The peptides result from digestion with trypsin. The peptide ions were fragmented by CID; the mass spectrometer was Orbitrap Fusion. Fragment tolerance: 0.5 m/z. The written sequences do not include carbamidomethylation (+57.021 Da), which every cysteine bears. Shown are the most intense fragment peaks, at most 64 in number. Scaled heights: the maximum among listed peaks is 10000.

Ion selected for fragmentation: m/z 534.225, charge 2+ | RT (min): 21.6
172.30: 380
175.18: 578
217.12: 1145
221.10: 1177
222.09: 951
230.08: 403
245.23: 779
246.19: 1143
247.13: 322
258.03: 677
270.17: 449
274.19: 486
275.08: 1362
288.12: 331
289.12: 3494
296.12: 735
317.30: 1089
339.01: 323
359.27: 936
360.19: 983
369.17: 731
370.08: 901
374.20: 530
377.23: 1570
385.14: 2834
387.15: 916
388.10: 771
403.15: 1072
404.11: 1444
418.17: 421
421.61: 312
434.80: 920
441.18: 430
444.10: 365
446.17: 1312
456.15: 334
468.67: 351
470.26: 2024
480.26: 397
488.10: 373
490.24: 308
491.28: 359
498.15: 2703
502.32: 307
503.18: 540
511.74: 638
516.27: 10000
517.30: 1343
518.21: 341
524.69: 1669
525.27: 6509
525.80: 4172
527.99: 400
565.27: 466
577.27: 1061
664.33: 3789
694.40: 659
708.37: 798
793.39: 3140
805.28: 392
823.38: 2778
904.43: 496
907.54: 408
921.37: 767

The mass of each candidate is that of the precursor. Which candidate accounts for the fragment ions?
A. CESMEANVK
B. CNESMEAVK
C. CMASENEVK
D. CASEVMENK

(B)

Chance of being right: 99%
Labelled peaks:
p-H2O^2: 525.27
y6: 664.33
y5^2: 289.12
y7: 793.39
b3: 404.11
b2: 275.08
y4: 446.17
y2: 246.19
y3: 317.30
y5: 577.27
b3-NH3: 387.15
b8: 921.37
b2-NH3: 258.03
y8: 907.54
b7-NH3: 805.28
b4: 491.28